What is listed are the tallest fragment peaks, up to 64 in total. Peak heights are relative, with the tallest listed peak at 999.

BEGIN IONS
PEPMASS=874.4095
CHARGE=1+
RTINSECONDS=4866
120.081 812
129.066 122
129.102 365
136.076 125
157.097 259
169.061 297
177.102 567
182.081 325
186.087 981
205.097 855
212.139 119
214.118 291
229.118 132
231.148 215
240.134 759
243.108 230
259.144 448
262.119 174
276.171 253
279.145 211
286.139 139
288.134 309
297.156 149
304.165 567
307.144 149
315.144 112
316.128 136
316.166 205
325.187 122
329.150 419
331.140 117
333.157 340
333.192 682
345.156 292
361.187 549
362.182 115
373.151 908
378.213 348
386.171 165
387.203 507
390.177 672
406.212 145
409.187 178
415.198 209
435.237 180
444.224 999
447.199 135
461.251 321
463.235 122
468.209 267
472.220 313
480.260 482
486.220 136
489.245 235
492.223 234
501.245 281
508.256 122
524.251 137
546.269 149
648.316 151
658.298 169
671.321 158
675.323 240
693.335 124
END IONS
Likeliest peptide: GQFGVGFY, 99%
Molecular formula: C43H55N9O11
Calculated mass: 873.4021 Da
Mass error: +0.1 ppm
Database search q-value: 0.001
Observed mass: 873.402 Da
Stretches of unproven order: G1-Q2
Ions assigned: 186.087 (b2) | 373.151 (b4-17) | 120.081 (immonium F) | 390.177 (b4) | 304.165 (FGV internal) | 361.187 (FGVG internal) | 329.150 (y2) | 333.157 (b3) | 182.081 (y1) | 461.251 (a5) | 472.220 (b5-17) | 214.118 (GVG internal) | 675.323 (b7-18) | 489.245 (b5) | 386.171 (y3) | 546.269 (b6) | 136.076 (immonium Y) | 693.335 (b7) | 362.182 (a4)

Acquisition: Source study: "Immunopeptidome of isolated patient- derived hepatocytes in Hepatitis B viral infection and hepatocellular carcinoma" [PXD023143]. Organism of origin: Homo sapiens. The sample: extract: HLA-I bound peptides (immunoprecipitation). Enzyme field: none; sample not digested. Acquisition details: instrument Orbitrap Fusion Lumos, fragmentation HCD.